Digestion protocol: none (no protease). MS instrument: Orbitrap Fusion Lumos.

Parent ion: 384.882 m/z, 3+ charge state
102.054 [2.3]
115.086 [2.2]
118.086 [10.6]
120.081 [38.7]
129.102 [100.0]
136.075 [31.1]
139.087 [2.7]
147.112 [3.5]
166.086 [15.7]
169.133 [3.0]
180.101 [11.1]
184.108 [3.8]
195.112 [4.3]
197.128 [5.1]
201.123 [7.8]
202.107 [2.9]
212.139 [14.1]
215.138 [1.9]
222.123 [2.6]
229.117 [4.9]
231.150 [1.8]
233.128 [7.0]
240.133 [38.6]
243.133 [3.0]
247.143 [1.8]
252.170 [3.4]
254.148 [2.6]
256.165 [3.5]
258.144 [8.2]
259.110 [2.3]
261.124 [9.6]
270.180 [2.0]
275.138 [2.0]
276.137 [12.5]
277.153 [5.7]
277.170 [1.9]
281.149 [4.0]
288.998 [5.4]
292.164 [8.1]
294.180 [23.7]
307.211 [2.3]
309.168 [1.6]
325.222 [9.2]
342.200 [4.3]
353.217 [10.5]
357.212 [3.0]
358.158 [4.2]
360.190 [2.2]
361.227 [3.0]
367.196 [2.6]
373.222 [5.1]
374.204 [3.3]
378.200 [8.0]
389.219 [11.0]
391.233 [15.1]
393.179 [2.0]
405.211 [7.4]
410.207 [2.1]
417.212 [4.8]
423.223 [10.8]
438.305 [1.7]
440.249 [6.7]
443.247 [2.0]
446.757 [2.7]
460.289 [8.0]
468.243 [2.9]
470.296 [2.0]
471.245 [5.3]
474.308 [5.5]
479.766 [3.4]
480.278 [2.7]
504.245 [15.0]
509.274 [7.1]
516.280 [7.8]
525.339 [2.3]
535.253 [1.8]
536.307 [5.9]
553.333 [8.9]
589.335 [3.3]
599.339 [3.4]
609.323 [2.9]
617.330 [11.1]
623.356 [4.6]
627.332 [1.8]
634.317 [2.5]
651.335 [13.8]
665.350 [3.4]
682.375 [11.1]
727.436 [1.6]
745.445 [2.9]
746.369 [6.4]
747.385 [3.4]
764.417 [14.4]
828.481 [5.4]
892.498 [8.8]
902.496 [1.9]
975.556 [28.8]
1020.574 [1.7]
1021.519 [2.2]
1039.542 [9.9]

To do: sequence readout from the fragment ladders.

Since the precursor at m/z 384.882 has charge 3+, its neutral mass is 1151.624 Da.

y series, reading in from the C-terminus, initial value water plus a proton (19.018):
y1 166.086: +147.068 = F
y2 294.180: +128.094 = K
y3 423.223: +129.043 = E
y4 536.307: +113.084 = L/I
y5 651.335: +115.028 = D
y6 764.417: +113.082 = L/I
y7 892.498: +128.081 = K
y8 1039.542: +147.044 = M(+15.99)
Final y -> MH+: 113.09 = L/I

b series, read from the N-terminus, beginning at a proton (1.007):
b2 261.124: +260.117 = possibly L/I + M(+15.99), or P + Y
b3 389.219: +128.095 = K
b5 617.330: +228.111 = possibly D + L/I, or E + V, or M + P

The matched peptide reads IM[Oxidation]KIDIEKF and has a calculated mass of 1151.626 Da. The mass differences alone cannot distinguish L from I.

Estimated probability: 99%
Fragment annotation: 102.05 -> immonium E, 120.08 -> immonium F, 166.09 -> y_1, 195.11 -> b_3++, 197.13 -> b_2-CH4SO, 233.13 -> a_2, 261.12 -> b_2, 277.15 -> y_2-NH3, 294.18 -> y_2, 309.17 -> b_5++, 325.22 -> b_3-CH4SO, 342.20 -> IDI internal, 357.21 -> KID internal, 358.16 -> DIE internal, 361.23 -> a_3, 374.20 -> y_6-NH3++, 389.22 -> b_3, 405.21 -> y_3-H2O, 423.22 -> y_3, 438.31 -> b_4-CH4SO, 446.76 -> y_7++, 470.30 -> KIDI internal, 471.25 -> IDIE internal, 504.25 -> M[Oxidation]KID internal, 536.31 -> y_4, 553.33 -> b_5-CH4SO, 589.34 -> a_5, 617.33 -> b_5, 634.32 -> y_5-NH3, 651.34 -> y_5, 747.39 -> y_6-NH3, 764.42 -> y_6, 892.50 -> y_7, 1021.52 -> y_8-H2O, 1039.54 -> y_8